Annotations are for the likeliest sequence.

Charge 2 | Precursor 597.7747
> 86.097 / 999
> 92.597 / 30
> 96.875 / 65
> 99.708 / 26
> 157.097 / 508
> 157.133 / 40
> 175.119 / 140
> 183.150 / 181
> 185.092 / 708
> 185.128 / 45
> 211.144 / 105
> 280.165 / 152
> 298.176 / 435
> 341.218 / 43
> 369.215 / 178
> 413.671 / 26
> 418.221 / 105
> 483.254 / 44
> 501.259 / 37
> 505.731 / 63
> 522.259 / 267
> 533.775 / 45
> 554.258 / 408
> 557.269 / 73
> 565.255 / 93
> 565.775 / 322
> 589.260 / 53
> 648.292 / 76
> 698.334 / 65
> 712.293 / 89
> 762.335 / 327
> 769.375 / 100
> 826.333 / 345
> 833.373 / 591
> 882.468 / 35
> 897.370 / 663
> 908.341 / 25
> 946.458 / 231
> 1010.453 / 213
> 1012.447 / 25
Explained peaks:
175.119 y1
418.221 y3
565.255 y4
712.293 y5
826.333 y6
413.671 y6^2
897.370 y7
1010.453 y8
505.731 y8^2
554.258 y9^2
185.092 b2
298.176 b3
369.215 b4
483.254 b5
501.259 y4-64
648.292 y5-64
762.335 y6-64
833.373 y7-64
946.458 y8-64
522.259 y9-64^2
280.165 b3-18
157.097 a2
341.218 a4
565.775 precursor-64^2
589.260 precursor-17^2
157.133 int IA-28
183.150 int PI-28
185.128 int IA
211.144 int PI
86.097 imm(L/I)
Leading candidate: SPIANM(+15.99)M(+15.99)GWR [secure, 99%]
Molecular formula: C50H79N15O15S2
Monoisotopic mass: 1193.5321 Da
Precursor mass error: +2.3 ppm
Bonds covered: 8 of 9
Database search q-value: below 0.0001

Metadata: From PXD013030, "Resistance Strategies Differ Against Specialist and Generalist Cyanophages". Experimental condition: organism: Synechococcus; treatment: cyanophage infection. The protease used was trypsin. For these measurements the instrument was Q Exactive and fragmentation was done by HCD.